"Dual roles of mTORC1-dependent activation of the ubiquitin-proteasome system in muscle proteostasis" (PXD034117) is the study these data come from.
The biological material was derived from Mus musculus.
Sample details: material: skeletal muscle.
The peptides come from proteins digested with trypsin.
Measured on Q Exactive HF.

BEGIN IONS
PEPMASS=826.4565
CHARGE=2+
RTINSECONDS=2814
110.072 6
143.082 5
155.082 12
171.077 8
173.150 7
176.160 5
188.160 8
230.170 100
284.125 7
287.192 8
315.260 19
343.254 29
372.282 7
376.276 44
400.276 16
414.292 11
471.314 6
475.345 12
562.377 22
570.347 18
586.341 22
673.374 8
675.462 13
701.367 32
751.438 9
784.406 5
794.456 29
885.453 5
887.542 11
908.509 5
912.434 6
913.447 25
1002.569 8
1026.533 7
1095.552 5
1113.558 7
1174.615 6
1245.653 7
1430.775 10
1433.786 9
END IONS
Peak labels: {"376.276": "y1", "475.345": "y2", "562.377": "y3", "675.462": "y4", "343.254": "b1", "414.292": "b2", "471.314": "b3", "586.341": "b4", "701.367": "b5", "887.542": "y6-CH4SO", "1002.569": "y7-CH4SO", "1174.615": "y9-CH4SO", "1245.653": "y10-CH4SO", "784.406": "b6-CH4SO", "913.447": "b7-CH4SO", "1026.533": "b8-CH4SO", "1113.558": "b9-CH4SO", "315.260": "a1", "673.374": "a5", "794.456": "precursor-CH4SO 2+", "230.170": "cleaved tag"}
Proposed peptide: [TMT6plex]-LAGDDM[Oxidation]EISVK[TMT6plex]
Probability: 99%
Mods: a TMT 6/10/11-plex tag on the N-terminus, oxidation on M6 and a TMT 6/10/11-plex tag on K11 | Calculated monoisotopic mass: 1650.8904 Da | Intensity explained: 73% | Source protein: Calpain-1 catalytic subunit (Capn1, O35350) | Location: 553-563 | Order taken from the database: M6-E7